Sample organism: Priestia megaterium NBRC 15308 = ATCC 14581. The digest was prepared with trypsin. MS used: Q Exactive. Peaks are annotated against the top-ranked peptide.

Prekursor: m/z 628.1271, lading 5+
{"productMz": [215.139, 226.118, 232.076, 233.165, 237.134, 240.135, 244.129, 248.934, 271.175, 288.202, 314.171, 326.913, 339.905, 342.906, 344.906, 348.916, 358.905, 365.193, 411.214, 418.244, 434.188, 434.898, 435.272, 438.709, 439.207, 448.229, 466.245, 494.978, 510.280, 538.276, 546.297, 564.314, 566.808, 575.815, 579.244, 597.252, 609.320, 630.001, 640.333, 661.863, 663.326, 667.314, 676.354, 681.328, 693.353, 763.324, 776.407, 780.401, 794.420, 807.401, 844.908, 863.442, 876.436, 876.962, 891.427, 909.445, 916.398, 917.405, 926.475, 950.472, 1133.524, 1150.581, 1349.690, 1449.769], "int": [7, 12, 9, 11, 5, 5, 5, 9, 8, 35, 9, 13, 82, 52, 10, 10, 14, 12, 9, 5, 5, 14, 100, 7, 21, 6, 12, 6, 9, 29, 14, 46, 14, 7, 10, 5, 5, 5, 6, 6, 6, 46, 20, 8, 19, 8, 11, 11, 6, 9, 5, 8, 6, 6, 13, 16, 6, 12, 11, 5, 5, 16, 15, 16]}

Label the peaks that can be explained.
y2 +IR (288.202), y3 +F (435.272), y4 +E (564.314), y5 +E (693.353), y6 +N (807.401), y9 +EIT (1150.581), b4 (365.193), b5 +T (466.245), b8 +GGT (681.328), b9 +I (794.420), b10 +D (909.445), b12²⁺ +KL (575.815), b13²⁺ +E (640.333), b15 +AV (1449.769), b19³⁺ (630.001), b27³⁺ (950.472), y2-NH3 (271.175), y3-NH3 (418.244), y4-H2O (546.297), b5-H2O (448.229), b8-H2O (663.326), b9-H2O (776.407), b10-H2O (891.427), b12-H2O²⁺ (566.808), int(TI) (215.139), int(HV) (237.134), int(DK) (244.129), int(LEA) (314.171), int(PGFH) (439.207), int(PGFHV) (538.276)

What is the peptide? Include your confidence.
GLGHTGGTIDKLEAVPGFHVEITNEEFIR, firm, 99%

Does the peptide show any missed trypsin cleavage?
1 missed, following K11.